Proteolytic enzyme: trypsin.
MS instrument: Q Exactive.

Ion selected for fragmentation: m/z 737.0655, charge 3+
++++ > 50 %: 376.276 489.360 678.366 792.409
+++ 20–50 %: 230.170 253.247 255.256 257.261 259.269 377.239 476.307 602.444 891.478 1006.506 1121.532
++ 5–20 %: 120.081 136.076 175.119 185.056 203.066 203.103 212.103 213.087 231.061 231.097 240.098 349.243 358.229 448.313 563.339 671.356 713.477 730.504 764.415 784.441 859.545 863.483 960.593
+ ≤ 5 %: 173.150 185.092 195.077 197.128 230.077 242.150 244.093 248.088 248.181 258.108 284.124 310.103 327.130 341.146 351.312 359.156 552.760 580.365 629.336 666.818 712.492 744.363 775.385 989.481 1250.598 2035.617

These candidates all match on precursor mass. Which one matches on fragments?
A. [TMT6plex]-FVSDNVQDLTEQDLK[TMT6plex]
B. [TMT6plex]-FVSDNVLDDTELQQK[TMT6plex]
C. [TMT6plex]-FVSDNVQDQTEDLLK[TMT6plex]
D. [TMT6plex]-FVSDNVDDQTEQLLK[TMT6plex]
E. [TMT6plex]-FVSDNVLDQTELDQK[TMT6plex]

The answer is D. Matching the b and y ions to the spectrum gives 8 for A, 7 for B, 9 for C, 14 for D and 7 for E.

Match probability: 0.99
Matched peaks: y1 (376.276), y2 (489.360), y3 (602.444), y4 (730.504), y5 (859.545), y6 (960.593), b1 (377.239), b2 (476.307), b3 (563.339), b4 (678.366), b5 (792.409), b6 (891.478), b7 (1006.506), b8 (1121.532), y4-H2O (712.492), y4-NH3 (713.477), b5-NH3 (775.385), b7-NH3 (989.481), a1 (349.243), a2 (448.313), a5 (764.415), a6 (863.483), internal-SD-H2O (185.056), internal-SD (203.066), internal-TE-CO (203.103), internal-TE-H2O (213.087), internal-DN (230.077), internal-DD (231.061), internal-TE (231.097), internal-EQ-H2O (240.098), internal-QL (242.150), internal-DQ (244.093), internal-EQ (258.108), internal-QTE-H2O (341.146), internal-QTE (359.156), immonium F (120.081), tag ion (230.170)